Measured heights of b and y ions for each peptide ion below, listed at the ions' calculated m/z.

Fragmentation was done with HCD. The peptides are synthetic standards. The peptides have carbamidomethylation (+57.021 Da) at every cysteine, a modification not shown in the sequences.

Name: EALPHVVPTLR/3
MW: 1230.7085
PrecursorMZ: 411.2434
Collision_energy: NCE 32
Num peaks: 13
175.119 15 y1
201.087 3 b2
243.655 18 y4(2+)
288.203 7 y2
389.251 24 y3
411.253 31 y7(2+)
459.780 22 y8(2+)
486.303 100 y4
548.283 1 b5
585.372 35 y5
684.440 42 y6
821.499 8 y7
918.552 2 y8

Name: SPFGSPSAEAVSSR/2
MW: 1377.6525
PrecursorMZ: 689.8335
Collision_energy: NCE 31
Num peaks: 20
175.119 3 y1
185.092 25 b2
262.151 2 y2
332.160 10 b3
349.183 6 y3
389.182 14 b4
452.230 13 y9(2+)
476.214 13 b5
495.746 2 y10(2+)
519.289 10 y5
597.791 2 y12(2+)
646.318 13 y13(2+)
648.331 6 y6
719.368 6 y7
806.400 10 y8
903.453 100 y9
990.485 19 y10
1030.484 2 b11
1047.506 49 y11
1194.575 26 y12

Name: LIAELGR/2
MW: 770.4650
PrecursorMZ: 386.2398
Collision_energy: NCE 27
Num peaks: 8
175.119 2 y1
227.175 12 b2
232.140 2 y2
298.213 1 b3
345.224 11 y3
474.267 8 y4
545.304 100 y5
658.388 9 y6

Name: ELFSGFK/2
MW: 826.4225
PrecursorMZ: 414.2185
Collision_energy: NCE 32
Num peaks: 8
147.113 32 y1
243.134 4 b2
293.155 5 y5(2+)
294.181 18 y2
351.203 37 y3
438.235 100 y4
585.303 66 y5
698.387 6 y6

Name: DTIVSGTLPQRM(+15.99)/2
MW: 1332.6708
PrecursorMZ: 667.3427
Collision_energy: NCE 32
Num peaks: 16
166.053 11 y1
217.082 29 b2
322.154 4 y2
330.166 47 b3
429.234 15 b4
450.213 1 y3
516.266 5 b5
547.266 87 y4
584.820 8 b11(2+)
660.350 17 y5
674.336 2 b7
761.397 13 y6
818.419 41 y7
905.451 100 y8
1004.519 38 y9
1168.632 3 b11

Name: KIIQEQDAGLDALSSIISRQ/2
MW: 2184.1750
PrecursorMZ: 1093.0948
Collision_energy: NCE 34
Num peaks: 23
147.076 79 y1
242.186 18 b2
303.178 7 y2
355.270 34 b3
390.210 43 y3
503.294 41 y4
612.372 16 b5
616.378 15 y5
703.410 30 y6
790.442 63 y7
855.457 32 b7
903.526 29 y8
926.494 14 b8
974.563 100 y9
1020.060 14 b19(2+)
1089.590 58 y10
1096.600 9 b10
1202.674 21 y11
1211.627 12 b11
1259.695 66 y12
1330.733 61 y13
1445.759 31 y14
1573.818 13 y15

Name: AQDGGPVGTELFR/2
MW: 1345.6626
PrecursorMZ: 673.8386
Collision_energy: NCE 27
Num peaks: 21
175.119 6 y1
200.103 48 b2
315.130 17 b3
322.187 7 y2
372.151 3 b4
429.173 9 b5
435.271 6 y3
459.756 13 y8(2+)
488.267 3 y9(2+)
526.226 1 b6
564.314 7 y4
574.291 3 y11(2+)
625.294 8 b7
638.320 6 y12(2+)
682.315 1 b8
722.383 74 y6
821.452 5 y7
918.504 55 y8
975.526 22 y9
1032.547 39 y10
1147.574 100 y11

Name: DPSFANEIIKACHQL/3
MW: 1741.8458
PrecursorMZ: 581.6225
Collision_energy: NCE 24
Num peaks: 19
132.102 32 y1
213.087 33 b2
260.160 7 y2
300.119 23 b3
378.695 4 y6(2+)
397.219 5 y3
435.237 3 y7(2+)
447.187 5 b4
491.779 4 y8(2+)
556.300 6 y9(2+)
613.322 18 y10(2+)
628.287 9 y5
648.840 100 y11(2+)
722.374 58 y12(2+)
742.354 5 b13(2+)
756.382 9 y6
761.310 3 b7
765.890 92 y13(2+)
869.466 7 y7

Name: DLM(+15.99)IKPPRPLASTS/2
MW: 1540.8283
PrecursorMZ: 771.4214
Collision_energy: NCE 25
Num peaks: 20
229.118 2 b2
376.154 55 b3
463.259 1 y9(2+)
489.238 22 b4
527.306 4 y10(2+)
575.304 2 y6
583.848 1 y11(2+)
589.342 2 b10(2+)
617.333 4 b5
624.860 3 b11(2+)
657.366 14 y12(2+)
668.376 3 b12(2+)
713.908 16 y13(2+)
718.900 8 b13(2+)
731.405 1 y7
828.457 4 y8
925.510 100 y9
967.539 2 b8
1053.605 14 y10
1166.689 6 y11

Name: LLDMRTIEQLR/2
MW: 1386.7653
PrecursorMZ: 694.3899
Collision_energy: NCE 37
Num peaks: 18
175.119 23 y1
227.175 5 b2
288.203 2 y2
342.202 8 b3
416.262 10 y3
458.272 3 y7(2+)
523.792 100 y8(2+)
545.304 6 y4
581.306 4 y9(2+)
629.344 4 b5
637.848 1 y10(2+)
658.388 6 y5
730.392 2 b6
759.436 20 y6
843.476 3 b7
972.518 10 b8
1100.577 7 b9
1213.661 2 b10

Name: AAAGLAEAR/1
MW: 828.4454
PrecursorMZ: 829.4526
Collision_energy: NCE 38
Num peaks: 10
143.081 26 b2
175.119 6 y1
214.119 44 b3
246.156 8 y2
271.140 3 b4
384.224 2 b5
584.304 3 b7
616.341 2 y6
687.378 2 y7
758.416 100 y8

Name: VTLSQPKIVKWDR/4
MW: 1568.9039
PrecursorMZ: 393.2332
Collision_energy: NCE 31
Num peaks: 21
175.119 26 y1
201.123 13 b2
290.146 6 y2
302.664 3 y4(2+)
352.198 1 y5(2+)
408.740 3 y6(2+)
419.575 4 y10(3+)
457.270 5 y11(3+)
472.787 9 y7(2+)
476.225 25 y3
490.952 1 y12(3+)
521.314 100 y8(2+)
585.343 2 y9(2+)
604.320 19 y4
628.859 57 y10(2+)
685.401 6 y11(2+)
703.389 20 y5
816.473 18 y6
867.530 3 b8
944.568 5 y7
1041.620 24 y8

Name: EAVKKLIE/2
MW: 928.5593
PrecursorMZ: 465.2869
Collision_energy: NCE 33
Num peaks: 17
148.060 100 y1
201.087 41 b2
261.145 38 y2
300.155 6 b3
315.713 2 y5(2+)
365.247 21 y6(2+)
374.229 2 y3
391.760 8 b7(2+)
400.766 29 y7(2+)
428.250 2 b4
502.324 30 y4
556.345 10 b5
630.419 50 y5
669.429 28 b6
729.487 20 y6
782.513 8 b7
800.524 2 y7